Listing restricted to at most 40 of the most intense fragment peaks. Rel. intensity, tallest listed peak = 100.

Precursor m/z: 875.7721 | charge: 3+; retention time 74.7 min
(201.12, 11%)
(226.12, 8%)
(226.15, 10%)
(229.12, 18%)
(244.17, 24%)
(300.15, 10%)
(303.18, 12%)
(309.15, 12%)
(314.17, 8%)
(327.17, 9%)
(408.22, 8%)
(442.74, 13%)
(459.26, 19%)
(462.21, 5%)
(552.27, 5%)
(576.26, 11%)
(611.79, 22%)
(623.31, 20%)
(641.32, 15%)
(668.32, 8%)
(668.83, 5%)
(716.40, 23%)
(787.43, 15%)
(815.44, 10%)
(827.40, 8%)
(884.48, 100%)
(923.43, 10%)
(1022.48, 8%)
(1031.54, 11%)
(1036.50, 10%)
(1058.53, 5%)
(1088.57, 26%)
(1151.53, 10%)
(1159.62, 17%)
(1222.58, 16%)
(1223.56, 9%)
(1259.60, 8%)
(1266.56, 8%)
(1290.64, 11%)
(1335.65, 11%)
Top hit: LDEKNHDAIDALMAGFPAGTVSGAPK [very high]
Modified residues: none | Error: +1.5 ppm | Cleavages seen: 14 of 25 | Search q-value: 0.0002 | Residues the ladder does not order: L1-D2, E3-A8, G19-V21, S22-A24, P25-K26
Annotated peaks:
(201.12, 11%) <a2>
(226.12, 8%) <PAG internal>
(226.15, 10%) <y2-H2O>
(229.12, 18%) <b2>
(244.17, 24%) <y2>
(300.15, 10%) <DAI internal>
(303.18, 12%) <?>
(309.15, 12%) <?>
(314.17, 8%) <?>
(327.17, 9%) <PAGT internal>
(408.22, 8%) <?>
(442.74, 13%) <y10++>
(459.26, 19%) <y5>
(462.21, 5%) <b8++>
(552.27, 5%) <?>
(576.26, 11%) <b10++>
(611.79, 22%) <b11++>
(623.31, 20%) <?>
(641.32, 15%) <?>
(668.32, 8%) <b12++>
(668.83, 5%) <?>
(716.40, 23%) <y8>
(787.43, 15%) <y9>
(815.44, 10%) <?>
(827.40, 8%) <?>
(884.48, 100%) <y10>
(923.43, 10%) <b8>
(1022.48, 8%) <?>
(1031.54, 11%) <y11>
(1036.50, 10%) <b9>
(1058.53, 5%) <?>
(1088.57, 26%) <y12>
(1151.53, 10%) <b10>
(1159.62, 17%) <y13>
(1222.58, 16%) <b11>
(1223.56, 9%) <?>
(1259.60, 8%) <?>
(1266.56, 8%) <?>
(1290.64, 11%) <y14>
(1335.65, 11%) <b12>

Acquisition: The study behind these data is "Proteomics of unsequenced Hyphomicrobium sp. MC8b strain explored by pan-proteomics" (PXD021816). The sample derives from Hyphomicrobium sp. MC8b. The sample: strain: MC8b; material: cells; medium: mineral minimal medium; time: exponential phase; genome: PRJEB40967. Enzyme: trypsin. The mass spectrometer was Q Exactive HF.